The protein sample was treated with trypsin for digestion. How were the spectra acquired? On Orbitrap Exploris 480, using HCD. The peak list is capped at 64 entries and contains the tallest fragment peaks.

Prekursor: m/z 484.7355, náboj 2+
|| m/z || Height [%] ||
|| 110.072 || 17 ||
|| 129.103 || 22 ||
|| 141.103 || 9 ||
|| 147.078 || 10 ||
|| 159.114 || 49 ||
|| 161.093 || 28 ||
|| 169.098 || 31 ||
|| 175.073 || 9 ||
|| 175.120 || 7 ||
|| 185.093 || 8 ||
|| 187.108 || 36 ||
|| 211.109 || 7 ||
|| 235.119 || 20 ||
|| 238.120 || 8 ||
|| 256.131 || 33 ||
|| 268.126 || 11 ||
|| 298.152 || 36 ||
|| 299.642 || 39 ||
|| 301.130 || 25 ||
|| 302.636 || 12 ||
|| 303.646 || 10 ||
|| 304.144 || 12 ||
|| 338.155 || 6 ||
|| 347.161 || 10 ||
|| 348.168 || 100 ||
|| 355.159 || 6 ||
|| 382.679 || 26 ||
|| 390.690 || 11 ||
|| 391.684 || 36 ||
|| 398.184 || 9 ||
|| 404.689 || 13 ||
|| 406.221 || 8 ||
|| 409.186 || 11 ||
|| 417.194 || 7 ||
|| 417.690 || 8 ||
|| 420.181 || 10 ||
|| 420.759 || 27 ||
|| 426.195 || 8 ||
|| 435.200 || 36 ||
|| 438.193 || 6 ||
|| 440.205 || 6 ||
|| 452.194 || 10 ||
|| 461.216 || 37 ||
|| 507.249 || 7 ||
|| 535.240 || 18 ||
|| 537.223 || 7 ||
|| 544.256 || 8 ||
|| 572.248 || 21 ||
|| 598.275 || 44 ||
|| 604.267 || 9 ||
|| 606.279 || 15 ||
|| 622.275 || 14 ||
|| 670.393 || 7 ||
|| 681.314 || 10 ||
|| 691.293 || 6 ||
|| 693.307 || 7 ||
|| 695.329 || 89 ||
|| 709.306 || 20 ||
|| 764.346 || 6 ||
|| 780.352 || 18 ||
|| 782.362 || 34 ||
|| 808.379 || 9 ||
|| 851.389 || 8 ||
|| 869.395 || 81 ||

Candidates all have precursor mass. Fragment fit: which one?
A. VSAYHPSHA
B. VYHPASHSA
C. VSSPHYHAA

Result: C, VSSPHYHAA. Matched b and y ions by option: 6 for A, 3 for B and 14 for C.

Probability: 99%
Identified fragments:
  110.072 Imm-H
  147.078 internal-SS-CO
  159.114 a2
  161.093 y2
  169.098 b2-H2O
  175.073 internal-SS
  185.093 internal-SP
  187.108 b2
  235.119 internal-PH
  256.131 b3-H2O
  298.152 y3
  299.642 y5++
  301.130 internal-HY
  348.168 y6++
  382.679 y7-H2O++
  391.684 y7++
  398.184 internal-PHY
  404.689 b7++
  409.186 internal-SSPH
  426.195 y8-H2O++
  435.200 y8++
  438.193 internal-HYH
  461.216 y4
  535.240 internal-PHYH
  598.275 y5
  606.279 internal-PHYHA
  695.329 y6
  764.346 y7-H2O
  782.362 y7
  808.379 b7
  851.389 y8-H2O
  869.395 y8